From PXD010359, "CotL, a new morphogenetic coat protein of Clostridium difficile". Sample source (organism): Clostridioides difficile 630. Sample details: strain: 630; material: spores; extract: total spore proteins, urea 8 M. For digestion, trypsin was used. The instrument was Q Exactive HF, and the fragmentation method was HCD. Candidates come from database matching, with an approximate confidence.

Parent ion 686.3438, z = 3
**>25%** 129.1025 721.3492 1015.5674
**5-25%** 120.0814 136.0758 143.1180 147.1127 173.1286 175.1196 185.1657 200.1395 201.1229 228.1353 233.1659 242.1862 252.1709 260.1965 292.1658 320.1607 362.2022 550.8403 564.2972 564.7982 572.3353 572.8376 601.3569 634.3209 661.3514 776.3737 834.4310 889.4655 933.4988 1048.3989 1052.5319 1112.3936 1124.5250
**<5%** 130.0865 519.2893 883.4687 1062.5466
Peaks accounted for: 120.0814: immonium F; 136.0758: immonium Y; 175.1196: y_1+; 519.2893: y_4+; 634.3209: y_5+; 721.3492: y_6+; 834.4310: y_7+; 933.4988: y_8+; 1062.5466: y_9+; 1124.5250: b_9+
Match: FKEINEAYEVLSDDTKR (prob. 0.90)
Molecular formula: C90H141N23O32
Calculated monoisotopic mass: 2056.0113 Da
Matched intensity: 24%
Bonds covered: 7 of 16
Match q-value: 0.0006
Protein: Chaperone protein DnaJ (dnaJ, Q182E7)
Residues: 48-64
Neutral mass: 2056.010 Da